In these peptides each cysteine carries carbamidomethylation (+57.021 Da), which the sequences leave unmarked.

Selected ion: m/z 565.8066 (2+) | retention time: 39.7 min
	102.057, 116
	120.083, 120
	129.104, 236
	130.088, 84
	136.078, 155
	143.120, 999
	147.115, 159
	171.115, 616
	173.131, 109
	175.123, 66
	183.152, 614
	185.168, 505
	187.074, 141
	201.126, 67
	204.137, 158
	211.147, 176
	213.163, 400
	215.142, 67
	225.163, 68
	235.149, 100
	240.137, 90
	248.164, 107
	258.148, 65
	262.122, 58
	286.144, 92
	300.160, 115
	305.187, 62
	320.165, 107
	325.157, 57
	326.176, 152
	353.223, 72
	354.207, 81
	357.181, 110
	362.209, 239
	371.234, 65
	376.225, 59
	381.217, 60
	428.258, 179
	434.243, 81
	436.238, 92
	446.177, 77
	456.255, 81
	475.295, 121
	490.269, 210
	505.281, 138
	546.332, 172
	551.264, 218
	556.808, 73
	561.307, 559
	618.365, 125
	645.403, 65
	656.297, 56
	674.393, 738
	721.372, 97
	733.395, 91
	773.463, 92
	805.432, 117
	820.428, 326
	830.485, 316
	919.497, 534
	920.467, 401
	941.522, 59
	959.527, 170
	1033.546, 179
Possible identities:
- PLDCVAIGTGK (99%)
PTMs: only the fixed ones | Elemental formula: C48H83N13O16S | Calculated monoisotopic mass: 1129.5801 Da | Precursor mass error: +16.4 ppm | Intensity explained: 25% | Bond coverage: 10 of 10 | Taxon: Brochothrix thermosphacta | Observed mass: 1129.599 Da | Specificity: one end was not made by the enzyme | Residues whose order the peaks leave open: none
Ion assignments: 147.115 = y1 +K; 204.137 = y2 +G; 305.187 = y3 +T; 362.209 = y4 +G; 475.295 = y5 +I; 546.332 = y6 +A; 645.403 = y7 +V; 805.432 = y8 +C; 920.467 = y9 +D; 1033.546 = y10 +L; 211.147 = b2 +PL; 326.176 = b3 +D; 129.104 = y1-18; 130.088 = y1-17; 183.152 = a2; 446.177 = internal-DCVA

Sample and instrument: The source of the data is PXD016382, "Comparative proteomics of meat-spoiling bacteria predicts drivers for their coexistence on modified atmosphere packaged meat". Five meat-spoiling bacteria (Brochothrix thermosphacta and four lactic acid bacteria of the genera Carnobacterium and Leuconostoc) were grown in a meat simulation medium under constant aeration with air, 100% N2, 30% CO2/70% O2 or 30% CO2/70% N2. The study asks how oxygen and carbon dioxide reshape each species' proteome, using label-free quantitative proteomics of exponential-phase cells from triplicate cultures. Enzymatic digestion was performed using trypsin. Recorded with HCD fragmentation (instrument: Q Exactive HF-X).